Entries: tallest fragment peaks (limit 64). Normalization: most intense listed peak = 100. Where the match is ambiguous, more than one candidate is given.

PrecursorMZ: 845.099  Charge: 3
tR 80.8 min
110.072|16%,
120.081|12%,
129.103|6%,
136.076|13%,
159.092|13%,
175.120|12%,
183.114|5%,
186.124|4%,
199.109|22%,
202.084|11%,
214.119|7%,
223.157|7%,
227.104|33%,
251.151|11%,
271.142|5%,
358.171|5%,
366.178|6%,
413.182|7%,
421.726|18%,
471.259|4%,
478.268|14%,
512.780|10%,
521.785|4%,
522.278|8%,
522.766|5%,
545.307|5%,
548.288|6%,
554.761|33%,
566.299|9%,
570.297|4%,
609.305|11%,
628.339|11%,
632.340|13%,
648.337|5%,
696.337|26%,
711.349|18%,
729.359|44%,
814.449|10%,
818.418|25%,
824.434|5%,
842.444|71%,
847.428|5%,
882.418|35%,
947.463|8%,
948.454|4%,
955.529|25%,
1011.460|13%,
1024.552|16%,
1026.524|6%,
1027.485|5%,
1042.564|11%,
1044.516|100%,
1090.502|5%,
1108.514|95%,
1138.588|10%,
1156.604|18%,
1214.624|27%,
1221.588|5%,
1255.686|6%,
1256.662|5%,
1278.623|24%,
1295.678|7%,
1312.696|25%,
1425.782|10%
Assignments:
| m/z | ion |
|---|---|
| 110.072 | imm(H) |
| 136.076 | imm(Y) |
| 159.092 | imm(W) |
| 175.120 | y1 |
| 186.124 | internal NV-CO |
| 199.109 | internal PE-CO |
| 202.084 | internal SN |
| 214.119 | internal NV |
| 223.157 | a2 |
| 227.104 | internal PE |
| 251.151 | b2 |
| 271.142 | internal NVG |
| 358.171 | internal SNVG |
| 366.178 | b3 |
| 413.182 | internal PEW |
| 421.726 | b7++ |
| 478.268 | b8++ |
| 512.780 | b9-H2O++ |
| 521.785 | b9++ |
| 522.278 | y4 |
| 545.307 | y5-CH4SO |
| 548.288 | b5-H2O |
| 554.761 | y9++ |
| 566.299 | b5 |
| 570.297 | b10-NH3++ |
| 609.305 | y5 |
| 628.339 | b11++ |
| 632.340 | y6-CH4SO |
| 648.337 | b12-NH3++ |
| 696.337 | y6 |
| 711.349 | b6-H2O |
| 729.359 | b6 |
| 814.449 | a7 |
| 818.418 | y7-CH4SO |
| 824.434 | b7-H2O |
| 842.444 | b7 |
| 882.418 | y7 |
| 947.463 | y8-CH4SO |
| 955.529 | b8 |
| 1011.460 | y8 |
| 1024.552 | b9-H2O |
| 1042.564 | b9 |
| 1044.516 | y9-CH4SO |
| 1090.502 | y9-H2O |
| 1108.514 | y9 |
| 1138.588 | b10-H2O |
| 1156.604 | b10 |
| 1214.624 | y11-CH4SO |
| 1221.588 | y10 |
| 1278.623 | y11 |
| 1295.678 | b12-NH3 |
| 1312.696 | b12 |
| 1425.782 | b13 |
Proposed peptides:
1) HLDLSYLLSNVGLPEWSSSM(+15.99)IR - low, 50%
2) HLDLSYILSNVGLPEWSSSM(+15.99)IR - low, 50%

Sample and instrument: For digestion, trypsin was used. For these spectra the fragmentation method was HCD.